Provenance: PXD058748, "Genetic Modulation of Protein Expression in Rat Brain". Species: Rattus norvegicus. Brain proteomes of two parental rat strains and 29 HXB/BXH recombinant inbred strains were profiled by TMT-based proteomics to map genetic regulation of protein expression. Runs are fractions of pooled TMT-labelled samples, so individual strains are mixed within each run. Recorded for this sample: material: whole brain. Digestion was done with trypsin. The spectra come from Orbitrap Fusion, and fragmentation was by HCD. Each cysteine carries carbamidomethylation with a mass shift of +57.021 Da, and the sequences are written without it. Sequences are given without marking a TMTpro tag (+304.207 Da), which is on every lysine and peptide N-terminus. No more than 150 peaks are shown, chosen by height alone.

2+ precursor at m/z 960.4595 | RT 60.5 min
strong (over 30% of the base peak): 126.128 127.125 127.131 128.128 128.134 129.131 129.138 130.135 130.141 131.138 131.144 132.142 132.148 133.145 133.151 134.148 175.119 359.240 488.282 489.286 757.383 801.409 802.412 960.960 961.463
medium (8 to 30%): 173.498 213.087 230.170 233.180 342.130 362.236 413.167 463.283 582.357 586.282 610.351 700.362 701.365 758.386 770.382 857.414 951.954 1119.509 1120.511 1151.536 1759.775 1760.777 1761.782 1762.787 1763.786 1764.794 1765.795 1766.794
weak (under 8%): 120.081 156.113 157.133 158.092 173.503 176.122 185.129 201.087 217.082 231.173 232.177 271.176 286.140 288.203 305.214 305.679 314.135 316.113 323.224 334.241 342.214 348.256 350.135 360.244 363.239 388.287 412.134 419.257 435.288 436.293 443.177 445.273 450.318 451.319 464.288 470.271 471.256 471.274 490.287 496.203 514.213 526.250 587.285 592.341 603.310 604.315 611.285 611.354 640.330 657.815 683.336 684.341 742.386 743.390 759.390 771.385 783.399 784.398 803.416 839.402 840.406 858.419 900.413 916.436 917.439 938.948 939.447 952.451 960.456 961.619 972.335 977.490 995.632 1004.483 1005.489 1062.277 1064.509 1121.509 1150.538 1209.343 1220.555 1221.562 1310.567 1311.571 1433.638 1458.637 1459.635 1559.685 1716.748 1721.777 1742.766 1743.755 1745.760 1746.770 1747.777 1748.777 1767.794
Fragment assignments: 120.081 -> immonium F, 126.128 -> reporter ion, 127.125 -> reporter ion, 127.131 -> reporter ion, 128.128 -> reporter ion, 128.134 -> reporter ion, 129.131 -> reporter ion, 129.138 -> reporter ion, 130.135 -> reporter ion, 130.141 -> reporter ion, 131.138 -> reporter ion, 131.144 -> reporter ion, 132.142 -> reporter ion, 132.148 -> reporter ion, 133.145 -> reporter ion, 133.151 -> reporter ion, 134.148 -> reporter ion, 157.133 -> internal AI-CO, 158.092 -> y1-NH3, 175.119 -> y1, 176.122 -> y1 iso1, 185.129 -> internal AI, 201.087 -> internal EA, 213.087 -> internal PD, 217.082 -> internal DT, 271.176 -> y2-NH3, 288.203 -> y2, 305.214 -> cleaved tag, 314.135 -> internal DTP, 316.113 -> internal DEA, 334.241 -> a1, 342.130 -> internal PDE, 342.214 -> y3-NH3, 350.135 -> internal SFD, 359.240 -> y3, 360.244 -> y3 iso1, 362.236 -> b1, 363.239 -> b1 iso1, 413.167 -> internal PDEA, 435.288 -> a2, 436.293 -> a2 iso1, 443.177 -> internal TPDE, 445.273 -> b2-H2O, 463.283 -> b2, 464.288 -> b2 iso1, 470.271 -> y4-H2O, 471.256 -> y4-NH3, 471.274 -> y4-H2O iso1, 488.282 -> y4, 489.286 -> y4 iso1, 490.287 -> y4 iso2, 526.250 -> internal PDEAI, 582.357 -> a3, 586.282 -> y5-NH3, 587.285 -> y5-NH3 iso1, 592.341 -> b3-H2O, 603.310 -> y5, 604.315 -> y5 iso1, 610.351 -> b3, 611.354 -> b3 iso1, 683.336 -> y6-NH3, 684.341 -> y6-NH3 iso1, 700.362 -> y6, 701.365 -> y6 iso1, 742.386 -> a4, 743.390 -> a4 iso1, 770.382 -> b4, 771.385 -> b4 iso1, 783.399 -> y7-H2O, 784.398 -> y7-H2O iso1, 801.409 -> y7, 802.412 -> y7 iso1, 803.416 -> y7 iso2, 839.402 -> b5-H2O, 840.406 -> b5-H2O iso1, 857.414 -> b5, 858.419 -> b5 iso1, 916.436 -> y8, 917.439 -> y8 iso1, 951.954 -> p-NH3²⁺, 952.451 -> p-NH3²⁺ iso1, 960.456 -> p²⁺, 1004.483 -> b6, 1005.489 -> b6 iso1, 1119.509 -> b7, 1120.511 -> b7 iso1, 1121.509 -> b7 iso2, 1150.538 -> y10, 1220.555 -> b8, 1310.567 -> y11
Shortlist:
#1 GTFCSFDTPDEAIR	secure
PTMs: only the fixed ones | Precursor mass error: -0.6 ppm | Share of listed intensity explained: 77% | Backbone bonds with an ion: 13 of 13 | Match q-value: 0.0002 | From protein: 4-aminobutyrate aminotransferase, mitochondrial (Abat, P50554) | Precursor neutral mass: 1918.904 Da